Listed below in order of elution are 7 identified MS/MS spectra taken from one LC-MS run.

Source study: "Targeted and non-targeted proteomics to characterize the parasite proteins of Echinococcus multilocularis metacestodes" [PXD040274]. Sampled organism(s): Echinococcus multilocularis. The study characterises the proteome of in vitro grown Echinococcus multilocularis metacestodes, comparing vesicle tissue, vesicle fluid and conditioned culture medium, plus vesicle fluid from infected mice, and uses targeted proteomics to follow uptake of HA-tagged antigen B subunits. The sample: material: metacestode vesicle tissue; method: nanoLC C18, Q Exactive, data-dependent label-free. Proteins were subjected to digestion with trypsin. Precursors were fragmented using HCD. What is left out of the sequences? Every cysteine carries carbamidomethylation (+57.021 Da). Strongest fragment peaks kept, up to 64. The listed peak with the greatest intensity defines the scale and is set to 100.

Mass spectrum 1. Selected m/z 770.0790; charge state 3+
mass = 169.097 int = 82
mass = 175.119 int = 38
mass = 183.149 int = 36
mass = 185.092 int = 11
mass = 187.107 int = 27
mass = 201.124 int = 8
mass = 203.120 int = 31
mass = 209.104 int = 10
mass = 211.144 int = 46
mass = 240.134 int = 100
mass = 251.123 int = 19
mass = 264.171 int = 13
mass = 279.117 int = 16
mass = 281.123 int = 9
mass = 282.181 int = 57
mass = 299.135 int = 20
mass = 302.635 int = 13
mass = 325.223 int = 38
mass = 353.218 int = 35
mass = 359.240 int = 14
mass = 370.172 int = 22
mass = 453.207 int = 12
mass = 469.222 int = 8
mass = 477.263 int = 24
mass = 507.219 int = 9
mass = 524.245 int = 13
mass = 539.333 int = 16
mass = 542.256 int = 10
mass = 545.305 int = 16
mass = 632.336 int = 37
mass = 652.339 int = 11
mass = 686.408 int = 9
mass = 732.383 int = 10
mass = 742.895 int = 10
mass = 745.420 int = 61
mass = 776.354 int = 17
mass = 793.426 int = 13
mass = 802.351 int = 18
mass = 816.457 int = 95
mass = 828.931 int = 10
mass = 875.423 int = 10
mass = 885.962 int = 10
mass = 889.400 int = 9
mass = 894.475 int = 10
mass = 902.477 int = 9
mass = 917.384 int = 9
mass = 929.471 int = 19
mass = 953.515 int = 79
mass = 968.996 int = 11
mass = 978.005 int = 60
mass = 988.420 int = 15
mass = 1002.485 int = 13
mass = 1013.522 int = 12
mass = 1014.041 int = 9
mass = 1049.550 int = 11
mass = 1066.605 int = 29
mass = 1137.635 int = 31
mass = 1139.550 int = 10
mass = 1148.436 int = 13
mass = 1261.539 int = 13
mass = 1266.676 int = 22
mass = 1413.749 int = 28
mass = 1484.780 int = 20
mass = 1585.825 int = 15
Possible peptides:
  LPAAPSNATAFEALHALSGELAR via the M+1 peak, confident, 99%
Peak identities: internal-PA (169.10) | y1 (175.12) | a2 (183.15) | internal-PS (185.09) | internal-LS (201.12) | internal-HA (209.10) | b2 (211.14) | internal-PAA (240.13) | b3-18 (264.17) | internal-PSN-18 (281.12) | b3 (282.18) | internal-PSN (299.14) | a4 (325.22) | b4 (353.22) | y3 (359.24) | internal-APSN (370.17) | y9^2 (477.26) | internal-PSNATA (542.26) | y5 (545.31) | y6 (632.34) | y14^2 (742.90) | y7 (745.42) | y15^2 (793.43) | y8 (816.46) | y16^2 (828.93) | y17^2 (885.96) | b10 (894.48) | y18^2 (929.47) | y9 (953.52) | y19-18^2 (969.00) | y19^2 (978.01) | y20^2 (1013.52) | y10 (1066.61) | y11 (1137.64) | y12 (1266.68) | y13 (1413.75) | y14 (1484.78) | y15 (1585.83)

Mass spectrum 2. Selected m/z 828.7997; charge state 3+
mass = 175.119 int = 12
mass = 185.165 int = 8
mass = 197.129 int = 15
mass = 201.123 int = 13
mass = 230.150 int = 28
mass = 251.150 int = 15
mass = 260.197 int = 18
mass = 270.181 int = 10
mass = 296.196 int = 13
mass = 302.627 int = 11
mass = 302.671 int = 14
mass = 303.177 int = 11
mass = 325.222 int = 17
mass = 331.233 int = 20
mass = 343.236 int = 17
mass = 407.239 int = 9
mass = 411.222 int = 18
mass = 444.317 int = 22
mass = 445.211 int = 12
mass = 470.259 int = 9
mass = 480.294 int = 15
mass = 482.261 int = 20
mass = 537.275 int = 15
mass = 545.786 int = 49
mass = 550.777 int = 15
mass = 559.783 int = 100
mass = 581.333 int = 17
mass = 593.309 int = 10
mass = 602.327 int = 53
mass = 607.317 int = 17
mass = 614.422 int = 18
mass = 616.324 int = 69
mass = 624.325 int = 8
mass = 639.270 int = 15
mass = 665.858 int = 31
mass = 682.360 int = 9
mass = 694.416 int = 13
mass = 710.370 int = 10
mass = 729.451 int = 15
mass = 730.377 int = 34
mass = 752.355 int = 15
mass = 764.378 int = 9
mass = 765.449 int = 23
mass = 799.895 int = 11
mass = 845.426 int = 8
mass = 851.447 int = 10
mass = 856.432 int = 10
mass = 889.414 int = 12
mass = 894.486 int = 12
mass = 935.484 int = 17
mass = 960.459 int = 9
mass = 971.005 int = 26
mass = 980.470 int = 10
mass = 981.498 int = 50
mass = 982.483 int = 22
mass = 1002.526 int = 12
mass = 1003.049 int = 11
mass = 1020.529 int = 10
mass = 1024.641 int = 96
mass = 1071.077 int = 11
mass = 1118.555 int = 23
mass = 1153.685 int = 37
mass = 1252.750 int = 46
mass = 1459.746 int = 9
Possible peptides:
  TKLHSDLADHLVEPVVDAVLAIK via the M+1 peak, confident, 99%
Peak identities: internal-PV (197.13) | b2 (230.15) | internal-LH (251.15) | y2 (260.20) | internal-PVV (296.20) | b3-18 (325.22) | y3 (331.23) | b3 (343.24) | internal-PVVD (411.22) | y4 (444.32) | b4 (480.29) | internal-PVVDA (482.26) | b10-18^2 (550.78) | b10^2 (559.78) | internal-PVVDAV (581.33) | b11-18^2 (607.32) | y6 (614.42) | b11^2 (616.32) | b12^2 (665.86) | b6 (682.36) | y7 (729.45) | b13^2 (730.38) | b17^2 (935.48) | b18^2 (971.01) | b9 (981.50) | b19^2 (1020.53) | y10 (1024.64) | y20^2 (1071.08) | b10 (1118.56) | y11 (1153.69) | y12 (1252.75) | b13 (1459.75)

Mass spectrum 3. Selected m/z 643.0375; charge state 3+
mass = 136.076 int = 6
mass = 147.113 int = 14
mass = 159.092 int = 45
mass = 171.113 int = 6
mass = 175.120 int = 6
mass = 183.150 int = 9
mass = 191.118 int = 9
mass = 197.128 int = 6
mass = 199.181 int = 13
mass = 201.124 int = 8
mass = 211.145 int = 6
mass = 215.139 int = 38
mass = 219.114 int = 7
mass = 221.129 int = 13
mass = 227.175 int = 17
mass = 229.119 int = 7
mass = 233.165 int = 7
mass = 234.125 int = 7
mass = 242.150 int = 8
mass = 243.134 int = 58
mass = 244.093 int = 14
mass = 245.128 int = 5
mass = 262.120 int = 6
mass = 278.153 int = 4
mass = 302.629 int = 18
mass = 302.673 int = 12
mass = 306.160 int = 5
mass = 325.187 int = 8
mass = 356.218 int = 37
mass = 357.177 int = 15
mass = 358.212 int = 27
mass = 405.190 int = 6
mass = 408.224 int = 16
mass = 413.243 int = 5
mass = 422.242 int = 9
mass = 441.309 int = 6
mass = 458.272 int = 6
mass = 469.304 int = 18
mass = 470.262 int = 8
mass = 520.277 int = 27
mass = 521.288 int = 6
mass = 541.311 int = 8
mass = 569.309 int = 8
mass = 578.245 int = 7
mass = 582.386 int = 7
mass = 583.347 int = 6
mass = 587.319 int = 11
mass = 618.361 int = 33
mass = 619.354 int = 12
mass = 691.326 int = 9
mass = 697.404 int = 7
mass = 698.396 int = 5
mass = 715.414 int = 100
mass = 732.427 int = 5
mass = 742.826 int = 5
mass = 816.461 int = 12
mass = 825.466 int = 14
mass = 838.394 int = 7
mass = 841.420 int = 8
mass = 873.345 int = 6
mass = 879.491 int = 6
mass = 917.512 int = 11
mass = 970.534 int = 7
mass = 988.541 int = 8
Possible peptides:
  LELLLQDLATTPPINFK via the M+1 peak, confident, 99%
Peak identities: y1 (147.11) | internal-PI-28 (183.15) | internal-LL-28 (199.18) | internal-DL-28 (201.12) | internal-PI (211.15) | a2 (215.14) | internal-LL (227.18) | internal-DL (229.12) | internal-NF-28 (234.13) | internal-LQ (242.15) | b2 (243.13) | internal-QD (244.09) | internal-NF (262.12) | internal-PIN (325.19) | b3 (356.22) | internal-LQD (357.18) | y6^2 (358.21) | y3 (408.22) | internal-PPIN (422.24) | a4 (441.31) | b4 (469.30) | internal-LLQD (470.26) | internal-PPINF (569.31) | b5 (582.39) | y5 (618.36) | y6-17 (698.40) | y6 (715.41) | y7 (816.46) | b7 (825.47) | y8 (917.51) | y9-18 (970.53) | y9 (988.54)

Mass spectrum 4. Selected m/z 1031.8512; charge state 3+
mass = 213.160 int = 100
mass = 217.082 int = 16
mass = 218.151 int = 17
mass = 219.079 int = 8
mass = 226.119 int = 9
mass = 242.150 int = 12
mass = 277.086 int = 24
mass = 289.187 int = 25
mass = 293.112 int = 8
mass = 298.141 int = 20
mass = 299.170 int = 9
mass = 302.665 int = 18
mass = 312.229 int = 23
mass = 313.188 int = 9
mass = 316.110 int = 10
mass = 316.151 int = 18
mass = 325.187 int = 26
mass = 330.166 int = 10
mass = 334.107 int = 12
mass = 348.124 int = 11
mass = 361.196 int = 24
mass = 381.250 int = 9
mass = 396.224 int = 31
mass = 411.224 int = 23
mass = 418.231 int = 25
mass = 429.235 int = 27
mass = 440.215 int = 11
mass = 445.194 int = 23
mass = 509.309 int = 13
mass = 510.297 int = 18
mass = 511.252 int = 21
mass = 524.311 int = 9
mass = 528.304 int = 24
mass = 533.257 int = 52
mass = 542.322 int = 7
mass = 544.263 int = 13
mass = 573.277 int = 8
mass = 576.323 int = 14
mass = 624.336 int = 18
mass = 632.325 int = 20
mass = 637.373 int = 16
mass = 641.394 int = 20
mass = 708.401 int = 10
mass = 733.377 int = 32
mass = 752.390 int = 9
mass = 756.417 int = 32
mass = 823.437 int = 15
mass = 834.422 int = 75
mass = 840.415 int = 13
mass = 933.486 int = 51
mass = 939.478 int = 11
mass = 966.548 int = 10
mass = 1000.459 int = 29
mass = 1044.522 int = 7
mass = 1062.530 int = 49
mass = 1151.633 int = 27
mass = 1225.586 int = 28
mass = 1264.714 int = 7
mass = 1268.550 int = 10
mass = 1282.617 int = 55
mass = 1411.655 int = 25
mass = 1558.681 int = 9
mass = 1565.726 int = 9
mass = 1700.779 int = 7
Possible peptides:
  VLVSEIDPINALQAAM[Oxidation]EGYEVTTVDEAAK via the M+1 peak, confident, 99%
Peak identities: b2 (213.16) | internal-SE (217.08) | y2 (218.15) | internal-AM[Oxidation] (219.08) | internal-LQ (242.15) | internal-M[Oxidation]E (277.09) | y3 (289.19) | internal-YE (293.11) | internal-VSE-18 (298.14) | internal-INA (299.17) | b3 (312.23) | internal-ALQ (313.19) | internal-VSE (316.15) | internal-PIN (325.19) | internal-SEI (330.17) | internal-M[Oxidation]EG (334.11) | internal-AM[Oxidation]E (348.12) | b4-18 (381.25) | internal-PINA (396.22) | y4 (418.23) | internal-LVSE (429.24) | internal-DPIN (440.22) | internal-SEID (445.19) | internal-PINAL (509.31) | b5-18 (510.30) | b5 (528.30) | y5 (533.26) | y6 (632.33) | b6 (641.39) | y7 (733.38) | b7 (756.42) | y8 (834.42) | y9 (933.49) | b9 (966.55) | y10-18 (1044.52) | y10 (1062.53) | b11 (1151.63) | y11 (1225.59) | b12 (1264.71) | y12 (1282.62) | y13 (1411.66) | y14 (1558.68) | y15-64 (1565.73) | y16 (1700.78)

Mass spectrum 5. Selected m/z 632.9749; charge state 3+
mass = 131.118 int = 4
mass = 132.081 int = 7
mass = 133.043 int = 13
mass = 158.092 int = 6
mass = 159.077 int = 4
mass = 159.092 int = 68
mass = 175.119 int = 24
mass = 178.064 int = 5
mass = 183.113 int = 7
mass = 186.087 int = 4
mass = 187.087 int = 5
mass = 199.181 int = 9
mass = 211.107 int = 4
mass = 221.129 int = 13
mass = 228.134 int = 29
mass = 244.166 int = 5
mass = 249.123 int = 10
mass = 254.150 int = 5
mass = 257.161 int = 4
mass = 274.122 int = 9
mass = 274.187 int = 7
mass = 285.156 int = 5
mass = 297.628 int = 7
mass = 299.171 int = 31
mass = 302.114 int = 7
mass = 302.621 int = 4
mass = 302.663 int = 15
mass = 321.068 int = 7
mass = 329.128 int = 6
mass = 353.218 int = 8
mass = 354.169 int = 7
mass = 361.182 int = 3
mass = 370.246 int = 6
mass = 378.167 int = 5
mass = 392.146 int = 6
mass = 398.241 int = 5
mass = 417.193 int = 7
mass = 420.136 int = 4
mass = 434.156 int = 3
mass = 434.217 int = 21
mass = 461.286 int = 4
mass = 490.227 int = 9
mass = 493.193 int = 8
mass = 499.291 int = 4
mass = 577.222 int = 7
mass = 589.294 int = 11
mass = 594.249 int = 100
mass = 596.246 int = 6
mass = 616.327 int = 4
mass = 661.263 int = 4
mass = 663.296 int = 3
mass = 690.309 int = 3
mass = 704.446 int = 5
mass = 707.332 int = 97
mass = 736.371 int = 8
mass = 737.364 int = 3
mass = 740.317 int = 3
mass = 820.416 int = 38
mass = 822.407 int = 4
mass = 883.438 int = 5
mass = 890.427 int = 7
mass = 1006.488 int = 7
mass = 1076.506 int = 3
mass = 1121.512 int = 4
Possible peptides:
  LNAVTFEDWLICCVR via the M+1 peak, confident, 99%
Peak identities: imm(C(cam)) (133.04) | y1-17 (158.09) | imm(W) (159.09) | y1 (175.12) | internal-NA (186.09) | b2-17 (211.11) | internal-TF-28 (221.13) | b2 (228.13) | internal-TF (249.12) | y2-17 (257.16) | internal-IC (274.12) | y2 (274.19) | internal-NAV (285.16) | y4^2 (297.63) | b3 (299.17) | internal-DW (302.11) | internal-CC (321.07) | y5^2 (354.17) | a4 (370.25) | internal-TFE (378.17) | internal-FED (392.15) | b4 (398.24) | y3-17 (417.19) | internal-CCV (420.14) | internal-ICC (434.16) | y3 (434.22) | internal-TFED (493.19) | b5 (499.29) | y4-17 (577.22) | y4 (594.25) | y5-17 (690.31) | y5 (707.33) | y6 (820.42) | b8 (890.43) | y7 (1006.49) | b9 (1076.51)

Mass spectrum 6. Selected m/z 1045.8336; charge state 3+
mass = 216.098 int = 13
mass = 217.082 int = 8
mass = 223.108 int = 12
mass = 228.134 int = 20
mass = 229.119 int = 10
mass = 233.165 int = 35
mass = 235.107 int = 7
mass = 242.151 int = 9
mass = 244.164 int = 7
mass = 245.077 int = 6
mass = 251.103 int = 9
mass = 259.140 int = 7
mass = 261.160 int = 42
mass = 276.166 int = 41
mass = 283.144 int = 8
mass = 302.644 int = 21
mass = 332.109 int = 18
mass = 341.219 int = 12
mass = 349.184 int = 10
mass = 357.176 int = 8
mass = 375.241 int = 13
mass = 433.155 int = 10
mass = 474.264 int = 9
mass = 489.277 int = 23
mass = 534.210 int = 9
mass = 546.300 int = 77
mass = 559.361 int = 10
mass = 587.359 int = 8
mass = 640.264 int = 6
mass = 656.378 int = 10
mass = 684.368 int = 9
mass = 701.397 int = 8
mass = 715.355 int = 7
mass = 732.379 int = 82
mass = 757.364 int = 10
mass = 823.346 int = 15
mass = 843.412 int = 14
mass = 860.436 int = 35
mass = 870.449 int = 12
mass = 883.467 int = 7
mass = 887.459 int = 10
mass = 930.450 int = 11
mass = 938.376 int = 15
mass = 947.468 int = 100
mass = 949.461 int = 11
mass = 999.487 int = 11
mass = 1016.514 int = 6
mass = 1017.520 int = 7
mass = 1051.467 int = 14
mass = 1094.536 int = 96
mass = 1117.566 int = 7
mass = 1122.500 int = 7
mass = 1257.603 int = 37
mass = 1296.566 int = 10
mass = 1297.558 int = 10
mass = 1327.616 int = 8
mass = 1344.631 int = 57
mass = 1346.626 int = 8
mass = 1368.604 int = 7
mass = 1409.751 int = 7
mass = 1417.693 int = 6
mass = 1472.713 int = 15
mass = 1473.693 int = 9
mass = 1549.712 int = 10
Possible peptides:
  LFVGGLNWETTSEDLQSYFSQWGNVTR via the M+1 peak, confident, 99%
Peak identities: internal-QS (216.10) | internal-SE (217.08) | internal-SY-28 (223.11) | internal-LN (228.13) | internal-DL (229.12) | a2 (233.17) | internal-FS (235.11) | internal-LQ (242.15) | internal-ED (245.08) | internal-SY (251.10) | y2-17 (259.14) | b2 (261.16) | y2 (276.17) | internal-SED (332.11) | internal-DLQ (357.18) | internal-TSED (433.16) | y4 (489.28) | y5 (546.30) | a6 (559.36) | b6 (587.36) | b7-17 (684.37) | b7 (701.40) | y6-17 (715.36) | y6 (732.38) | y7-17 (843.41) | y7 (860.44) | b8-17 (870.45) | y8-17 (930.45) | y8 (947.47) | b9-17 (999.49) | b9 (1016.51) | b9+i (1017.52) | y18-17^2 (1051.47) | y9 (1094.54) | b10 (1117.57) | y10 (1257.60) | y11-17 (1327.62) | y11 (1344.63) | b14 (1549.71)

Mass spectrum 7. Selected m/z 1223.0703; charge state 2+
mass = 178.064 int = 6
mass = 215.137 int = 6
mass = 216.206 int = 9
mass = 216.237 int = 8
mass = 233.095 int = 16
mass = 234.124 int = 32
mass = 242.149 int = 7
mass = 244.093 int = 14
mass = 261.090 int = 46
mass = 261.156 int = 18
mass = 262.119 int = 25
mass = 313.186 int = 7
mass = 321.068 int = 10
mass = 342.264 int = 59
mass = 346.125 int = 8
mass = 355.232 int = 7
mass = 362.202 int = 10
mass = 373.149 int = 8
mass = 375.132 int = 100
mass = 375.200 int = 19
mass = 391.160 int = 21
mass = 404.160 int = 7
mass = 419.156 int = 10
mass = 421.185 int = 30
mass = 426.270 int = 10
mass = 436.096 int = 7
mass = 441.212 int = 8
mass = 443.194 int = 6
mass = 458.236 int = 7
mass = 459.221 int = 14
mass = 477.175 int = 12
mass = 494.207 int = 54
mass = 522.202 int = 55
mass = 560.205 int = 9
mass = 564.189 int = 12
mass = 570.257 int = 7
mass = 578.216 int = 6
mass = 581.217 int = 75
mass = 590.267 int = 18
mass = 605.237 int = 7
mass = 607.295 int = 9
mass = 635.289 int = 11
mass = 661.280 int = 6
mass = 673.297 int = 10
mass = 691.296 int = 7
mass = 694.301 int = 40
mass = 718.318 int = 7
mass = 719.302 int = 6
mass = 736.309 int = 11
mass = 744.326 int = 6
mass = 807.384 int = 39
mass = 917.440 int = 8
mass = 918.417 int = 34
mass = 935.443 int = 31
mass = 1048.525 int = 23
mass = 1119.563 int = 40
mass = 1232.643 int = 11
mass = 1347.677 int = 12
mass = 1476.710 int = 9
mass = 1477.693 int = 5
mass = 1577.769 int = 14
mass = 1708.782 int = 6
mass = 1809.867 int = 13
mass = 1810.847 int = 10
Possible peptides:
  MENFITMTEDIAIQLLCCNK via the M+1 peak, confident, 99%
Peak identities: internal-IT (215.14) | a2 (233.10) | internal-NF-28 (234.12) | internal-IQ (242.15) | internal-EN (244.09) | b2 (261.09) | y2 (261.16) | internal-NF (262.12) | internal-AIQ (313.19) | internal-CC (321.07) | internal-TED (346.13) | internal-IQL (355.23) | internal-ENF-18 (373.15) | b3 (375.13) | internal-NFI (375.20) | internal-ENF (391.16) | y3-17 (404.16) | y3 (421.19) | internal-IAIQ (426.27) | a4 (494.21) | b4 (522.20) | y4-17 (564.19) | y4 (581.22) | a5 (607.30) | b5 (635.29) | y5 (694.30) | b6-18 (718.32) | b6-17 (719.30) | y6 (807.38) | y7-17 (918.42) | y7 (935.44) | y8 (1048.53) | y9 (1119.56) | y10 (1232.64) | y11 (1347.68) | y12 (1476.71) | y13 (1577.77) | y15 (1809.87)